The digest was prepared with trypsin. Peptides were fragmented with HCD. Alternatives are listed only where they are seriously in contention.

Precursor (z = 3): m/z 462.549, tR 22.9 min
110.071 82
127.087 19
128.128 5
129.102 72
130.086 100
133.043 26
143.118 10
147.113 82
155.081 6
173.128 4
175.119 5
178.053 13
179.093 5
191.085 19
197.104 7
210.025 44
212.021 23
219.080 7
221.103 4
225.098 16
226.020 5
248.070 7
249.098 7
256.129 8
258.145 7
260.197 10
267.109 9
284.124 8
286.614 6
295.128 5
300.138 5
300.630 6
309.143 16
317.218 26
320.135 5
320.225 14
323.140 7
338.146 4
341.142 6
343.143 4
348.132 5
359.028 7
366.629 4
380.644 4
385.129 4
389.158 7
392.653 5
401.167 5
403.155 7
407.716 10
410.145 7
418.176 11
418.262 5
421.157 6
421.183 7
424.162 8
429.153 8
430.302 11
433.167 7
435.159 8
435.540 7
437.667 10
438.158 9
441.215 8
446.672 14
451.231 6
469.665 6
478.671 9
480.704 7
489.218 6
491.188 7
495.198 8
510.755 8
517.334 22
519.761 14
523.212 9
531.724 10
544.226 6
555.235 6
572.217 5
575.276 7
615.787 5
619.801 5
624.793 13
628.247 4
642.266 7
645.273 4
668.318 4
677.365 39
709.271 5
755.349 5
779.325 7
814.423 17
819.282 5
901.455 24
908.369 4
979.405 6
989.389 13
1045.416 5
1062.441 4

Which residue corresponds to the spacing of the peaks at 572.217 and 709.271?
Gap of 137.054 observed, consistent with residue mass 137.059 for histidine (H).

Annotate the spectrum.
[(110.071, "immonium H"), (129.102, "y_1-H2O+"), (130.086, "y_1-NH3+"), (133.043, "immonium C(cam)"), (147.113, "y_1+"), (155.081, "b_2-CH4SO+"), (191.085, "a_2+"), (197.104, "internal HS-CO"), (219.080, "b_2+"), (225.098, "internal HS"), (248.070, "internal C(cam)S"), (249.098, "internal EH-H2O"), (258.145, "internal SLG"), (260.197, "y_2+"), (267.109, "internal EH"), (284.124, "b_3-CH4SO+"), (317.218, "y_3+"), (320.135, "internal AEH-H2O"), (338.146, "internal AEH"), (385.129, "internal SHC(cam)"), (407.716, "y_7++"), (418.176, "internal C(cam)SLG"), (421.183, "b_4-CH4SO+"), (430.302, "y_4+"), (435.159, "b_7++"), (441.215, "precursor-CH4SO+++"), (451.231, "y_8++"), (469.665, "b_8-H2O++"), (478.671, "b_8++"), (510.755, "y_9-H2O++"), (517.334, "y_5+"), (519.761, "y_9++"), (572.217, "b_5+"), (575.276, "y_10-H2O++"), (619.801, "y_11++"), (645.273, "b_6-CH4SO+"), (677.365, "y_6+"), (709.271, "b_6+"), (814.423, "y_7+"), (901.455, "y_8+"), (1062.441, "b_10-CH4SO+")]

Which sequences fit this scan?
M(ox)AEHSHC(cam)SLGIK
Assignment confidence: 0.99
Lower-ranked matches: none found

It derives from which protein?
Acyl-coenzyme A synthetase ACSM2, mitochondrial (Acsm2, Q8K0L3, Mus musculus), residues 230 to 241.

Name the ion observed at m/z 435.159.
The m/z 435.159 peak is b_7++, meaning the first 7 residues (MAEHSHC), charge 2+.